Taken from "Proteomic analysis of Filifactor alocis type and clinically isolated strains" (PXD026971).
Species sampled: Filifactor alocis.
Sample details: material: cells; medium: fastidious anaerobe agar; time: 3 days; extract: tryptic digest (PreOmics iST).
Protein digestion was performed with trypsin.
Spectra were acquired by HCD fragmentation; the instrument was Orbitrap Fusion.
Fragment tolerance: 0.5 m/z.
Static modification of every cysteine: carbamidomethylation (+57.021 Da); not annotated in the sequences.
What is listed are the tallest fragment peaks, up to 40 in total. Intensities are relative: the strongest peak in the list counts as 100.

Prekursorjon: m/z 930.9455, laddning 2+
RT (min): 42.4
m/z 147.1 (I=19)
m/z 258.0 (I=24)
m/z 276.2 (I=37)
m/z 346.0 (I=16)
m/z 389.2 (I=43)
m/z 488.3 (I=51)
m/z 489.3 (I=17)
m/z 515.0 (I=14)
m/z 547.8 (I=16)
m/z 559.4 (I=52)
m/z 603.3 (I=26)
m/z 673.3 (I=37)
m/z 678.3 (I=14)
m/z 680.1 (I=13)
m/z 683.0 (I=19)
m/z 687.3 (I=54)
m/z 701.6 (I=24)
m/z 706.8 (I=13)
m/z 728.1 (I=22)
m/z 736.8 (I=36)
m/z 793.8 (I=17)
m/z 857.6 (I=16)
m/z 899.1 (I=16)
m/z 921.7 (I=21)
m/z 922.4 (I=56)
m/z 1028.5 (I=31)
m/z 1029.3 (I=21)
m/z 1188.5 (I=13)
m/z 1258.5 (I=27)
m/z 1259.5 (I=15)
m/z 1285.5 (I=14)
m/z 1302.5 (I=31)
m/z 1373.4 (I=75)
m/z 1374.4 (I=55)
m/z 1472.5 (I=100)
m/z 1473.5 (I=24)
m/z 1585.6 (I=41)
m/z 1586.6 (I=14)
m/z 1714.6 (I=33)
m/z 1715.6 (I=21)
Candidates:
1. RVTSDNPEETEDVLEK - 99%
Monoisotopic mass: 1859.8749 Da
Error: +0.8 ppm
Backbone bonds with an ion: 8 of 15
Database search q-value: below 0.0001
Protein match: Chaperone protein ClpB (clpB, D6GPV1)
Protein positions: 148-163
Order taken from the database: R1-D5, P7-E9, T10-E11
Assigned peaks: 147.1 = y1; 276.2 = y2; 389.2 = y3; 488.3 = y4; 603.3 = y5; 1188.5 = y10; 1302.5 = y11; 559.4 = b5; 673.3 = b6; 1028.5 = b9; 515.0 = b9 2+; 1258.5 = b11; 687.3 = b12 2+; 1472.5 = b13; 736.8 = b13 2+; 1585.6 = b14; 1285.5 = y11-NH3; 678.3 = b12-H2O 2+; 922.4 = p-H2O 2+; 489.3 = y4 iso1; 1029.3 = b9 iso1; 1259.5 = b11 iso1; 1473.5 = b13 iso1; 1586.6 = b14 iso1